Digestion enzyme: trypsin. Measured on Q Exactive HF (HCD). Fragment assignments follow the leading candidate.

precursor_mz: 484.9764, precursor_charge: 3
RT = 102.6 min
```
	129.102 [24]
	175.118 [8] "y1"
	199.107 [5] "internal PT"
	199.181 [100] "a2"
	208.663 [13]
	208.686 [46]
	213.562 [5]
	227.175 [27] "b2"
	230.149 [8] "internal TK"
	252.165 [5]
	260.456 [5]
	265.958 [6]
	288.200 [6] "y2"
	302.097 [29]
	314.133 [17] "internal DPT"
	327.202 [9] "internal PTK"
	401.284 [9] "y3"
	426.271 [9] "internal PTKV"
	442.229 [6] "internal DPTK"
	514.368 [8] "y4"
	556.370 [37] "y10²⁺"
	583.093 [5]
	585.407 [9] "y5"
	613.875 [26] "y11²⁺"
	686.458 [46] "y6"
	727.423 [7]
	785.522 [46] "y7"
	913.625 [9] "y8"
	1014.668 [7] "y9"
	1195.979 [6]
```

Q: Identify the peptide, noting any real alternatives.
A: LIDPTKVTALIIR
Confidence: 0.99

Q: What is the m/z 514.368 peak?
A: m/z 514.368 corresponds to y4, i.e. the last 4 residues (LIIR), charge 1+.

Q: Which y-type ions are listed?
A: y1, y2, y3, y4, y5, y6, y7, y8, y9, y10 and y11.